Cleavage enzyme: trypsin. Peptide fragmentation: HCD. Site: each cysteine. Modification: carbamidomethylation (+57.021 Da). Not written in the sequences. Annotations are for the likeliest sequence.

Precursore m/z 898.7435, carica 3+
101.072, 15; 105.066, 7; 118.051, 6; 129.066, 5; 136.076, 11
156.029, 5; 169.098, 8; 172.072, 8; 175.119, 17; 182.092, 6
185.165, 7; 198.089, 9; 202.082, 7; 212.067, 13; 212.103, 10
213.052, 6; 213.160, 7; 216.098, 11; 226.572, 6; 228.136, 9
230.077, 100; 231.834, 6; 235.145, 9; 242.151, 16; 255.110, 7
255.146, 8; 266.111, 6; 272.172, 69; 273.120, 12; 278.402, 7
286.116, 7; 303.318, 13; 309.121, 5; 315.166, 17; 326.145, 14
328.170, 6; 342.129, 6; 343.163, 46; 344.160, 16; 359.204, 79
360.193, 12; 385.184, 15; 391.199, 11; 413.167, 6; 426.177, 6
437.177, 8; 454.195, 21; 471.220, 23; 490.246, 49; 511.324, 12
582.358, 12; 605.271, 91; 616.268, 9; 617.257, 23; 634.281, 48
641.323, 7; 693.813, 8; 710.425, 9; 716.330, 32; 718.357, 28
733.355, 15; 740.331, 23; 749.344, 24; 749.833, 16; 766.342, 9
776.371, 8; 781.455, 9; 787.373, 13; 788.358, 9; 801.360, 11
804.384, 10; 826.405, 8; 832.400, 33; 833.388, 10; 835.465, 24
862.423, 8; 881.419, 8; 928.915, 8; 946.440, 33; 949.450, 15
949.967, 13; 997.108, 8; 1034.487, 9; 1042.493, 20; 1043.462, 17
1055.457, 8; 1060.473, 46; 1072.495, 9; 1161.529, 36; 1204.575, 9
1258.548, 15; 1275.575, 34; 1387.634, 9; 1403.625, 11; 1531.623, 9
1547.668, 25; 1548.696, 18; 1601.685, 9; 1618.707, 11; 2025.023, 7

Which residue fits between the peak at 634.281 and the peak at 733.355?
With a residue mass of 99.068, valine (V) matches the gap of 99.074.

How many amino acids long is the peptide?
25 amino acid residues.

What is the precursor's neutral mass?
It comes to 2693.209 Da, via (m/z − 1.00728) × 3.

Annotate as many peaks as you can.
imm Q 101.072 | int. AG 129.066 | imm Y 136.076 | y1 175.119 | int. SQ-H2O 198.089 | a2 202.082 | b2-H2O 212.067 | b2-NH3 213.052 | int. SQ 216.098 | int. NL 228.136 | b2 230.077 | int. LQ 242.151 | int. GSQ-H2O 255.110 | y2-NH3 255.146 | y2 272.172 | int. GSQ 273.120 | a3 315.166 | b3 343.163 | y3 359.204 | int. QYV 391.199 | b4-NH3 454.195 | b4 471.220 | y4 490.246 | y5 605.271 | b5-H2O 616.268 | b5-NH3 617.257 | b5 634.281 | y12-NH3++ 693.813 | b6-NH3 716.330 | y6 718.357 | b6 733.355 | b7-NH3 787.373 | y15-NH3++ 801.360 | b7 804.384 | y7 832.400 | y8 946.440 | y9-H2O 1042.493 | y9-NH3 1043.462 | y9 1060.473 | y10 1161.529 | b12 1204.575 | y11-NH3 1258.548 | y11 1275.575 | y12 1403.625 | y14 1547.668 | y15-NH3 1601.685 | y15 1618.707

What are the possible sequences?
DNLQYVAGSQAGSQNTNNNIDMSPR
Confidence: 0.99
Other possibilities: none

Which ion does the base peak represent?
m/z 230.077 represents b2, namely the first 2 residues (DN), charge 1+.

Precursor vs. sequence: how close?
The theoretical value, m/z 898.7439, yields a relative error of -0.5 ppm.